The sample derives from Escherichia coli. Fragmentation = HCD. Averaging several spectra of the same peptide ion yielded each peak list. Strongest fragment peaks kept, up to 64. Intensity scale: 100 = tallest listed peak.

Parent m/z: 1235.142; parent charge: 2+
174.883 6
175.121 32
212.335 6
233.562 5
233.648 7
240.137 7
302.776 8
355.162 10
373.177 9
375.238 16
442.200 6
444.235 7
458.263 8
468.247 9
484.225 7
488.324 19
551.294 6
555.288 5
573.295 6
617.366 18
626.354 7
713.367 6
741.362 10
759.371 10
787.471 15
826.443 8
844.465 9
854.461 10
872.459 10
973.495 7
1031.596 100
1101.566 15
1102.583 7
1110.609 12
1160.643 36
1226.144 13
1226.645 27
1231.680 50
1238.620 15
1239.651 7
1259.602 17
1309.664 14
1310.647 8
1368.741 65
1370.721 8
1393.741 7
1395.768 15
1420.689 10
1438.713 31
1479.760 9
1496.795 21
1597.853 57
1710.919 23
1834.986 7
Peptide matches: {"EKDLSWITQHAEPFGIEITVR": "99%"}
Molecular formula: C112H173N29O34
Calculated mass: 2468.2700 Da
Backbone bonds with an ion: 14 of 20
Protein match: Aminomethyltransferase (gcvT, P27248)
Location: 119-139
Matched peaks: y1 = 175.121; b2-H2O = 240.137; b3-H2O = 355.162; b3 = 373.177; y3 = 375.238; b4-H2O = 468.247; y4 = 488.324; b5-H2O = 555.288; b5 = 573.295; y5 = 617.366; b6-H2O = 741.362; b6 = 759.371; y7 = 787.471; a7 = 844.465; b7-H2O = 854.461; b7 = 872.459; b8 = 973.495; y9 = 1031.596; b9 = 1101.566; b9 iso1 = 1102.583; y10 = 1160.643; precursor-H2O²⁺ = 1226.144; precursor-NH3²⁺ = 1226.645; y11 = 1231.680; b10 = 1238.620; b11 = 1309.664; b11 iso1 = 1310.647; y12 = 1368.741; b12-H2O = 1420.689; b12 = 1438.713; y13-NH3 = 1479.760; y13 = 1496.795; y14 = 1597.853; y15 = 1710.919